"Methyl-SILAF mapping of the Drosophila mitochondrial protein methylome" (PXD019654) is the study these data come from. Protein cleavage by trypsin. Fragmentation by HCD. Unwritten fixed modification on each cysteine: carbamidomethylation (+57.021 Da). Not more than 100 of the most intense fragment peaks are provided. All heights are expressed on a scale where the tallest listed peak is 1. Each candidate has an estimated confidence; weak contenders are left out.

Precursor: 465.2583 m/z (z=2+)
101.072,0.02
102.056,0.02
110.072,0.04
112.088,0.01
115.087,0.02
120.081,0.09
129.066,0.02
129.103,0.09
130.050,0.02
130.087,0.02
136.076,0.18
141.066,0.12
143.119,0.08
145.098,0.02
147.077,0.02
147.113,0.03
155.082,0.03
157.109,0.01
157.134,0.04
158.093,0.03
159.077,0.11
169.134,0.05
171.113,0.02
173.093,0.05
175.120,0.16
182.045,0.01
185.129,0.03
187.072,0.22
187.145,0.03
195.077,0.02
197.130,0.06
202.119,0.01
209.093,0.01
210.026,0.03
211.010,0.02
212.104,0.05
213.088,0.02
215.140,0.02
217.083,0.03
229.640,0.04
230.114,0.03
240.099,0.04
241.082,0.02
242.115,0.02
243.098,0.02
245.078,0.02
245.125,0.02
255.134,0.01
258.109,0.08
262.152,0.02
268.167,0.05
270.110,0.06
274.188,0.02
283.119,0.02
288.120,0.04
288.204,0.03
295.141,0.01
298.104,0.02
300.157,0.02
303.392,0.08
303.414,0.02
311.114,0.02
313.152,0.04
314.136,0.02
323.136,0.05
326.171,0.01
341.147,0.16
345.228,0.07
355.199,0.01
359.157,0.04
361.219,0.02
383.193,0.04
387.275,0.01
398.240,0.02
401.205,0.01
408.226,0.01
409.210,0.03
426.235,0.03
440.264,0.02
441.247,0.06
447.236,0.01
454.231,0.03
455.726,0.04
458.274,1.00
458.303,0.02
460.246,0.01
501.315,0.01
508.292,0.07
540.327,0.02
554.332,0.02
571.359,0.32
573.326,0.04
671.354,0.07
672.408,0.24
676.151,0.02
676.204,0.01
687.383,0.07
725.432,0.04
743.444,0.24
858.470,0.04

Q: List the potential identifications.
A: ADATLPVSR
Match confidence: 0.99

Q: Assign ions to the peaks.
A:
imm. R-NH3: 112.088
internal AT-CO: 145.098
internal AT-H2O: 155.082
y1-H2O+: 157.109
y1-NH3+: 158.093
a2+: 159.077
internal PV-CO: 169.134
internal AT: 173.093
y1+: 175.120
b2+: 187.072
internal TL-CO: 187.145
internal PV: 197.130
internal TL: 215.140
y4++: 229.640
a3+: 230.114
b3-H2O+: 240.099
y2-NH3+: 245.125
b3+: 258.109
y2+: 262.152
internal DAT-H2O: 270.110
internal DAT: 288.120
b4-H2O+: 341.147
b4+: 359.157
y3+: 361.219
internal DATL: 401.205
y4-H2O+: 440.264
y4-NH3+: 441.247
b5-H2O+: 454.231
y4+: 458.274
y5-NH3+: 554.332
y5+: 571.359
y6+: 672.408
y7-H2O+: 725.432
y7+: 743.444
y8+: 858.470

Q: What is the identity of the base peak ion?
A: The ion y4+ gives the peak at m/z 458.274; it corresponds to the last 4 residues (PVSR), charge 1+.

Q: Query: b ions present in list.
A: b2, b3 and b4.

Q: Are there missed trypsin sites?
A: It has none.